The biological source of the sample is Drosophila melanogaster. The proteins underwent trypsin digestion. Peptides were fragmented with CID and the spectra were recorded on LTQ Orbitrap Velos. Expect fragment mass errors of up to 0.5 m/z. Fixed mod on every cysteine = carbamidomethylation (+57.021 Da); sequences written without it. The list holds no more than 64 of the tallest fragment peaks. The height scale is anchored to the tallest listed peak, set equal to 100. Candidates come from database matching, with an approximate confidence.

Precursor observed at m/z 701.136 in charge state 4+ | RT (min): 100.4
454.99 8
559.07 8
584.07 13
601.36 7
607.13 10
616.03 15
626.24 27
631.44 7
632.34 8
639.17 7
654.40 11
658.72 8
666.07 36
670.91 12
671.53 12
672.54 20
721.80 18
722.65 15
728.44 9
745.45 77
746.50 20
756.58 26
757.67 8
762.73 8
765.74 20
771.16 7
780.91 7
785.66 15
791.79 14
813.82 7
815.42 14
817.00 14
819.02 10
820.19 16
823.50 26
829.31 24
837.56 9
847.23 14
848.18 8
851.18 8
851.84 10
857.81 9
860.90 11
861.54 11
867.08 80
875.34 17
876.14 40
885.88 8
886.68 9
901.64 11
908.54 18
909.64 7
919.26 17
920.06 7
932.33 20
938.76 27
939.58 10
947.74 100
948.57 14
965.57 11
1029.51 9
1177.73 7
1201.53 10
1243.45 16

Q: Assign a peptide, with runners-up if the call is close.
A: TIILHKPAENLIVSYGSGYGGNSLLGK
Probability: 99%

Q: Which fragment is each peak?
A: 631.44 = y6+ | 745.45 = y8+ | 908.54 = y9+ | 454.99 = y9++ | 965.57 = y10+ | 616.03 = b11++ | 672.54 = b12++ | 765.74 = b14++ | 847.23 = b15++ | 919.26 = b17++ | 947.74 = b18++ | 632.34 = b18+++ | 1029.51 = b19++ | 762.73 = b22+++ | 1243.45 = b24++ | 829.31 = b24+++ | 728.44 = y8-NH3+ | 1177.73 = b23-H2O++ | 746.50 = y8+ M+1 | 909.64 = y9+ M+1

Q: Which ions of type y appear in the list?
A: y6, y8, y9 and y10.

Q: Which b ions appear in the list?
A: b11, b12, b14, b15, b17, b18, b19, b22 and b24.

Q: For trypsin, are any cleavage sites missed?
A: Zero missed sites.